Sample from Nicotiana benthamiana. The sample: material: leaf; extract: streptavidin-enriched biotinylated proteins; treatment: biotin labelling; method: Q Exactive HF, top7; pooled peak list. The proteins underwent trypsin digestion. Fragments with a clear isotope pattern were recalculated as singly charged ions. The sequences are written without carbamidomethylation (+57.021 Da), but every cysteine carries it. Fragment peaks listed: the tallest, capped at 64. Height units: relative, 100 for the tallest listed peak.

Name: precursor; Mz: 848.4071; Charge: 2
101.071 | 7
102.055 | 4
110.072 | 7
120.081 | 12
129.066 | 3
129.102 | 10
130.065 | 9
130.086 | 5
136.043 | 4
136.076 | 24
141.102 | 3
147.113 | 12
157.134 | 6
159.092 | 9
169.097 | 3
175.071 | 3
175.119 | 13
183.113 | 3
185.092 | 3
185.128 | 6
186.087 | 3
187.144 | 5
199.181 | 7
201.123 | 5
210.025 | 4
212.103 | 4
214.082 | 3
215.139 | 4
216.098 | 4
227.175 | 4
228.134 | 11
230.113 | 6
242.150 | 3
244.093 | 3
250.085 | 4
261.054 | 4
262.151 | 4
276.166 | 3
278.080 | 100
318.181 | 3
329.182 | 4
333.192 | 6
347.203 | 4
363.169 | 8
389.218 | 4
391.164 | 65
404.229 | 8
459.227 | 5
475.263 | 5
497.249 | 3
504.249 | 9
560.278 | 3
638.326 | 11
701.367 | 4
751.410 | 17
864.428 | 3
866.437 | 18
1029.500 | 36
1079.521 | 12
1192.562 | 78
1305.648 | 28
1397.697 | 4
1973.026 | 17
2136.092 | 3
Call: M[+31.9898]NLIYYDLYQATR [0.85]
Modifications: dioxidation on M1 | Chemical formula: C76H114N18O24S | Calculated mass: 1694.7974 Da | Precursor error: +1.3 ppm | Share of listed intensity explained: 67% | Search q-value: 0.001 | Neutral mass: 1694.800 Da
Fragment assignments: {"101.071": "immonium Q", "136.043": "a1", "136.076": "immonium Y", "175.119": "y1", "199.181": "LI-CO internal", "227.175": "LI internal", "228.134": "NL internal", "250.085": "a2", "261.054": "b2-NH3", "276.166": "y2", "278.080": "b2", "347.203": "y3", "363.169": "a3", "391.164": "b3", "475.263": "y4", "504.249": "b4", "638.326": "y5", "751.410": "y6", "866.437": "y7", "1029.500": "y8", "1192.562": "y9", "1305.648": "y10"}